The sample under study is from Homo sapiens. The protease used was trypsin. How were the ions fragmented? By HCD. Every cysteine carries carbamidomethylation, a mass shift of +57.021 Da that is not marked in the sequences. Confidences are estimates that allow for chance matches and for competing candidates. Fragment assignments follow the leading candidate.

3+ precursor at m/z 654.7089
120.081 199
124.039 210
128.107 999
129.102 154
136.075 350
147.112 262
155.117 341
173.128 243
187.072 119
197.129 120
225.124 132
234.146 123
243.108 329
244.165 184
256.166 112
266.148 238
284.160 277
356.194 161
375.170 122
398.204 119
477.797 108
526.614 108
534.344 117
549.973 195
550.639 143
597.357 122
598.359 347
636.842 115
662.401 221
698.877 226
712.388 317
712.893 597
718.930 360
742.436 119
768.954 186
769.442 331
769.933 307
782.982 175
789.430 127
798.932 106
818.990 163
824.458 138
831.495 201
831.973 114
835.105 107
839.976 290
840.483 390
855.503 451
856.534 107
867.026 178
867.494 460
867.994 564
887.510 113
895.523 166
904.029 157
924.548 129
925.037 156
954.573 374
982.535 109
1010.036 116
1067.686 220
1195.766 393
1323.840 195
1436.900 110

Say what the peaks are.
128.107	a1
129.102	y1-H2O
147.112	y1
256.166	a2
266.148	b2-H2O
284.160	b2
356.194	internal NQL
398.204	b3
477.797	y8++
598.359	y11++
662.401	y12++
718.930	y13++
839.976	y15++
840.483	y15++ isotope
855.503	y7
954.573	y8

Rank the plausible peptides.
#1 [Acetyl]-LQNQLQGAIVIERPNVK - firm

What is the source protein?
Vacuolar protein sorting-associated protein 4B (VPS4B, O75351), residues 116 to 132.

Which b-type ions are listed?
b2 and b3.

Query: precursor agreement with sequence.
Error -0.5 ppm vs. calculated m/z 654.7092.